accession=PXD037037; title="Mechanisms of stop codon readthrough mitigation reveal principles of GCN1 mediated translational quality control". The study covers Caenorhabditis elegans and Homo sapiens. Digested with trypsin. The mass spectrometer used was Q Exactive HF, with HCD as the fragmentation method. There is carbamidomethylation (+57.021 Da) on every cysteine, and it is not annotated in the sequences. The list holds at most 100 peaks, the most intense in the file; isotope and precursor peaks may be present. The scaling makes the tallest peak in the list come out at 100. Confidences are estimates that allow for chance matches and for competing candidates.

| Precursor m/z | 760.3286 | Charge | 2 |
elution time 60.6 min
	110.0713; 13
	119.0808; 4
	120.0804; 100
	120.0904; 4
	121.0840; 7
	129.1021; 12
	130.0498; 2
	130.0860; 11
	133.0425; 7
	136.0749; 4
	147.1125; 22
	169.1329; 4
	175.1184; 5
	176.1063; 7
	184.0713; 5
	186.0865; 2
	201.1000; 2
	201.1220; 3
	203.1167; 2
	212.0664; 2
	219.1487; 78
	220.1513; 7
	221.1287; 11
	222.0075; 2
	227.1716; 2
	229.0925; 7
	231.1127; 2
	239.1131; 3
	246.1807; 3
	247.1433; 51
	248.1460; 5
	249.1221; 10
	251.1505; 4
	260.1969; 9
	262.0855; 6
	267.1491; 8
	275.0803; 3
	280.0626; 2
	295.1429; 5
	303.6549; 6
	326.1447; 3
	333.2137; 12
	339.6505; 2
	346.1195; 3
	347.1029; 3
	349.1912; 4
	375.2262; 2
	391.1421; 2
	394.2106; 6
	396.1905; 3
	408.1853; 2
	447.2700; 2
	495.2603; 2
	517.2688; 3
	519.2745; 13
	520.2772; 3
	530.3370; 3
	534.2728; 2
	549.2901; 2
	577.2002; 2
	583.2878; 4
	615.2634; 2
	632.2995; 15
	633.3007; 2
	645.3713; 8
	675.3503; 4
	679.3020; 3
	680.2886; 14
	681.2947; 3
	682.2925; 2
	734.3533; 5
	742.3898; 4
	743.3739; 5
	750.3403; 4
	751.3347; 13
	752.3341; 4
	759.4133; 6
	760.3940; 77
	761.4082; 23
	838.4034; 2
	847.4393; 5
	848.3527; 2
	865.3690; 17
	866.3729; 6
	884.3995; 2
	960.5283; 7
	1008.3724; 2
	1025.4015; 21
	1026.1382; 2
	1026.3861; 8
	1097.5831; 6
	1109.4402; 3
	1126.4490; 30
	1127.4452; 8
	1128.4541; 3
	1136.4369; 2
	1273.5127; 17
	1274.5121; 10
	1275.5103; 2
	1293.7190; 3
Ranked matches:
1. VFFTCN(deam)ACGESVK - 90%
Mods: deamidation on N6; Formula: C65H98N16O22S2; Monoisotopic mass: 1518.6483 Da; Precursor error: -3.7 ppm; Species: Homo sapiens; Precursor neutral mass: 1518.643 Da; Residues the ladder does not order: V1-F2, G9-E10
Fragment matches: 147.1125 -> y1, 246.1807 -> y2, 333.2137 -> y3, 519.2745 -> y5, 679.3020 -> y6, 750.3403 -> y7, 865.3690 -> y8, 1025.4015 -> y9, 1126.4490 -> y10, 1273.5127 -> y11, 247.1433 -> b2, 394.2106 -> b3, 495.2603 -> b4, 129.1021 -> y1-H2O, 130.0860 -> y1-NH3, 848.3527 -> y8-NH3, 1008.3724 -> y9-NH3, 219.1487 -> a2, 221.1287 -> int. FT-CO, 231.1127 -> int. FT-H2O, 249.1221 -> int. FT, 262.0855 -> int. TC, 267.1491 -> int. FF-CO, 295.1429 -> int. FF, 347.1029 -> int. CN(deam)A, 396.1905 -> int. FFT, 120.0804 -> Imm-F, 133.0425 -> Imm-C(cam), 121.0840 -> Imm-F M+1, 220.1513 -> a2 M+1, 248.1460 -> b2 M+1, 520.2772 -> y5 M+1, 866.3729 -> y8 M+1, 1127.4452 -> y10 M+1, 1128.4541 -> y10 M+2, 1274.5121 -> y11 M+1, 1275.5103 -> y11 M+2